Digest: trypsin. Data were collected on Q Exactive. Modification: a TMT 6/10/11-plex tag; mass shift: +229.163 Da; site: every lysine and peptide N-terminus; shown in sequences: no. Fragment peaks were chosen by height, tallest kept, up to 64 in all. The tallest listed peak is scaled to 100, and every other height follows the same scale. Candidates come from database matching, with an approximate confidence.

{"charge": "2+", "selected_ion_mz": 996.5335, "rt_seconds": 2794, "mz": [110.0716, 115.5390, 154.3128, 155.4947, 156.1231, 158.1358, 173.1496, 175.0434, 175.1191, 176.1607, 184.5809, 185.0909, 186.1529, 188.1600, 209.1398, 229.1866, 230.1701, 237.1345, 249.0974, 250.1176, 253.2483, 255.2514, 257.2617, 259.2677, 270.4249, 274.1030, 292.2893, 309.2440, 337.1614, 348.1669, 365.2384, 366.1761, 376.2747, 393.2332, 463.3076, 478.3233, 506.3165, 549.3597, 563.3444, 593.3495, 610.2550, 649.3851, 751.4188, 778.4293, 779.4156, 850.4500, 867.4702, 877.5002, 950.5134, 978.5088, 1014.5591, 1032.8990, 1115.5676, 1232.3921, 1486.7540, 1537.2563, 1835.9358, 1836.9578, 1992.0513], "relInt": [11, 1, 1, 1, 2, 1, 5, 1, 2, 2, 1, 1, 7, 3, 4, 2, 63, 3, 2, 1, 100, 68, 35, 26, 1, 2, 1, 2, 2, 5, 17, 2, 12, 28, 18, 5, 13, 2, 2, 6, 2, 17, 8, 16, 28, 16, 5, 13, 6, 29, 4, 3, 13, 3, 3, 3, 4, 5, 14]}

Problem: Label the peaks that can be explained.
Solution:
* 376.27 = y1
* 463.31 = y2
* 649.39 = y3
* 778.43 = y4
* 877.50 = y5
* 1014.56 = y6
* 1486.75 = y11
* 393.23 = b1
* 506.32 = b2
* 593.35 = b3
* 779.42 = b5
* 850.45 = b6
* 978.51 = b7
* 1115.57 = b8
* 365.24 = a1
* 478.32 = a2
* 751.42 = a5
* 950.51 = a7
* 1992.05 = parent
* 274.10 = int SGE
* 337.16 = int AQH
* 348.17 = int HVE-H2O
* 366.18 = int HVE
* 110.07 = immonium H
* 230.17 = whole tag

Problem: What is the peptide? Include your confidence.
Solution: YLSGEAQHVEWSK
Assignment confidence: 0.99